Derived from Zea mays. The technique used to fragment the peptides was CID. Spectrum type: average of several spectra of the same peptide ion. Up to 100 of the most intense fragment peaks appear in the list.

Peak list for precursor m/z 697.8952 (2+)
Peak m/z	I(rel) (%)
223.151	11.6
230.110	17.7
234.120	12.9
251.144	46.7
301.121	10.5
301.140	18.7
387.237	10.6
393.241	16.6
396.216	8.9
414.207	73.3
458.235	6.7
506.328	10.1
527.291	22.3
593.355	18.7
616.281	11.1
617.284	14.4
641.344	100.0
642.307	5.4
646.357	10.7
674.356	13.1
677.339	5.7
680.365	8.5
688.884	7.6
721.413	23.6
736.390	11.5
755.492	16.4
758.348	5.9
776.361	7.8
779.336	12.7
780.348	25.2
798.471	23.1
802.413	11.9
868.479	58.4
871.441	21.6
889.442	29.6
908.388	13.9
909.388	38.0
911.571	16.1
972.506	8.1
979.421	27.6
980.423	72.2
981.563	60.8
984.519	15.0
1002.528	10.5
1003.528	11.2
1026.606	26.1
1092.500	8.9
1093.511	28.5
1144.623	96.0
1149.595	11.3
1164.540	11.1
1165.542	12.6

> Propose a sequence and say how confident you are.
1) IHYIFQSIFVK - 0.99

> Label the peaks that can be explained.
641.344	y10++
1144.623	y9
414.207	b3
981.563	y8
868.479	y7
251.144	b2
889.442	b7
721.413	y6
527.291	b4
871.441	b7-H2O
593.355	y5
393.241	y3
984.519	b8-H2O
674.356	b5
802.413	b6
223.151	a2
1149.595	b9
1003.528	b8 M+1
646.357	a5
301.121	internal HY
1002.528	b8
506.328	y4
688.884	precursor-H2O++

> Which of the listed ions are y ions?
y3, y4, y5, y6, y7, y8, y9 and y10.

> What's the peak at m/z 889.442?
The signal at m/z 889.442 is annotated b7: the first 7 residues (IHYIFQS), charge 1+.

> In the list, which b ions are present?
b2, b3, b4, b5, b6, b7, b8 and b9.